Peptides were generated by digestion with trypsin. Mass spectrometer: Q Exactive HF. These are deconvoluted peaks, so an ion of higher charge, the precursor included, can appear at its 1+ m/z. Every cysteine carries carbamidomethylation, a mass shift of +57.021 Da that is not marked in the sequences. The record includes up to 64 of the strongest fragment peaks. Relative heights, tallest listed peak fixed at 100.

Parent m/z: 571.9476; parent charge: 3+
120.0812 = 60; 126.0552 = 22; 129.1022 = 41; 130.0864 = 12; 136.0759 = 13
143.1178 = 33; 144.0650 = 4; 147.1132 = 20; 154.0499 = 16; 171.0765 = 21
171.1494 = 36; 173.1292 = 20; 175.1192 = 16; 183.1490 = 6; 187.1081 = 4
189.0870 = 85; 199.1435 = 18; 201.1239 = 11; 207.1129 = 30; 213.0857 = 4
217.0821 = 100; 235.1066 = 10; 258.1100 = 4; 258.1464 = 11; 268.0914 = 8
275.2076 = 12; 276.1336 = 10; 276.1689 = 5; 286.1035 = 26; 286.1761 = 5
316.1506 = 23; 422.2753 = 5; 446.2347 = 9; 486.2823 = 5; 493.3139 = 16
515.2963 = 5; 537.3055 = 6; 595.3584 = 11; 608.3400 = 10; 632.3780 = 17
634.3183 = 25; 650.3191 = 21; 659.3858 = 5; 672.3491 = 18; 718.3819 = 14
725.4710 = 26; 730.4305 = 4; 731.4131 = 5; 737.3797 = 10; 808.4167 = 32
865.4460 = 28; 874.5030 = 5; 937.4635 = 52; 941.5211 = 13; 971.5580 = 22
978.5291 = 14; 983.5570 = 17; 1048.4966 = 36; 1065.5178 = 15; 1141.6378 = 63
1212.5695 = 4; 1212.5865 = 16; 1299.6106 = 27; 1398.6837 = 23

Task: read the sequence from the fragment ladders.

The precursor ion (m/z 571.9476, charge 3+) has a neutral mass of 1712.821 Da.

y-ion ladder, read starting at the C-terminus, from H2O plus a proton (19.018):
y1 147.1132: +128.0954 = K
y2 275.2076: +128.0944 = K
y3 422.2753: +147.0677 = F
y4 493.3139: +71.0386 = A
y5 608.3400: +115.0261 = D
y6 737.3797: +129.0397 = E
y7 808.4167: +71.0370 = A
y8 937.4635: +129.0468 = E
y9 1065.5178: +128.0543 = Q
y10 1212.5865: +147.0687 = F
y11 1299.6106: +87.0241 = S
y12 1398.6837: +99.0731 = V
Difference between MH+ and the last y ion: 315.14 = an unassigned stretch

b series, N-terminal residue first, counted from a proton (1.007):
b2 217.0821: +216.0748 = a mass that would fit D + T, or E + S
b3 316.1506: +99.0685 = V

Partial sequence: (216.0748 Da)VVSFQEAEDAFKK.

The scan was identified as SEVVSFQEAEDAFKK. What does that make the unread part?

The gap of 216.0748 is SE, calculated 216.075.
Its calculated mass is 1712.826 Da, and the precursor gives 1712.821.

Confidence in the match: very strong
Peaks accounted for:
- 147.11: y1
- 275.21: y2
- 422.28: y3
- 493.31: y4
- 608.34: y5
- 737.38: y6
- 808.42: y7
- 937.46: y8
- 1065.52: y9
- 1212.59: y10
- 1299.61: y11
- 650.32: y11^2+
- 1398.68: y12
- 217.08: b2
- 316.15: b3
- 129.10: y1-H2O
- 130.09: y1-NH3
- 1048.50: y9-NH3
- 189.09: a2
- 171.15: internal VV-CO
- 187.11: internal VS
- 199.14: internal VV
- 207.11: internal SF-CO
- 235.11: internal SF
- 258.11: internal QE
- 276.13: internal FQ
- 276.17: internal FK
- 286.18: internal VVS
- 120.08: imm(F)